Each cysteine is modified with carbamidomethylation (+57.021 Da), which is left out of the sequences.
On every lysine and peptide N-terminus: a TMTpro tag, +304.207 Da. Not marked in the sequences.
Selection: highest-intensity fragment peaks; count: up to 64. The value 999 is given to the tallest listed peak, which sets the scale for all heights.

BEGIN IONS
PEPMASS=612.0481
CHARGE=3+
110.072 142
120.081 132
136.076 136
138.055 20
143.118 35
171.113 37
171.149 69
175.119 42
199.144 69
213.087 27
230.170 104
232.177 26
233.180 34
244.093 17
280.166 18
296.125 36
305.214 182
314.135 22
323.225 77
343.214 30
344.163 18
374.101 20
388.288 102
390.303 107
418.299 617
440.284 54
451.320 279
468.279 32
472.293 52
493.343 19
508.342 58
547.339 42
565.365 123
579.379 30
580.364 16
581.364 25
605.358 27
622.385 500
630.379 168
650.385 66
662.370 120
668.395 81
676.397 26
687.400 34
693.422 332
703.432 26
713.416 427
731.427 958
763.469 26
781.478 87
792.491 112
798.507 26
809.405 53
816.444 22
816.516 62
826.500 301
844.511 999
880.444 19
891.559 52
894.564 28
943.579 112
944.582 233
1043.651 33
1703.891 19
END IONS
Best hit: IPDTIVVVAGNK (almost certain, 99%)
PTMs: only the fixed ones
Calculated mass: 1833.1221 Da
Intensity explained: 73%
Backbone bonds with an ion: 10 of 11
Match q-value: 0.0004
From protein: Myosin-binding protein C, cardiac-type (MYBPC3, Q14896)
Protein positions: 655-666
Taxon: Homo sapiens
Stretches of unproven order: P2-D3
Assigned peaks:
- 143.12: internal VA-CO
- 171.11: internal VA
- 171.15: internal VV-CO
- 199.14: internal VV
- 213.09: internal PD
- 296.13: internal PDT-H2O
- 305.21: tag ion
- 314.14: internal PDT
- 390.30: a1+
- 418.30: b1+
- 451.32: y1+
- 565.37: y2+
- 605.36: y3-NH3+
- 622.39: y3+
- 630.38: b3+
- 676.40: y4-NH3+
- 693.42: y4+
- 703.43: a4+
- 713.42: b4-H2O+
- 731.43: b4+
- 792.49: y5+
- 816.52: a5+
- 826.50: b5-H2O+
- 844.51: b5+
- 891.56: y6+
- 943.58: b6+

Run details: Sample from Homo sapiens. Proteins were proteolysed with trypsin. The experiment used Q Exactive HF-X as its mass spectrometer. Fragment peaks have been charge-reduced to 1+ wherever their charge could be determined.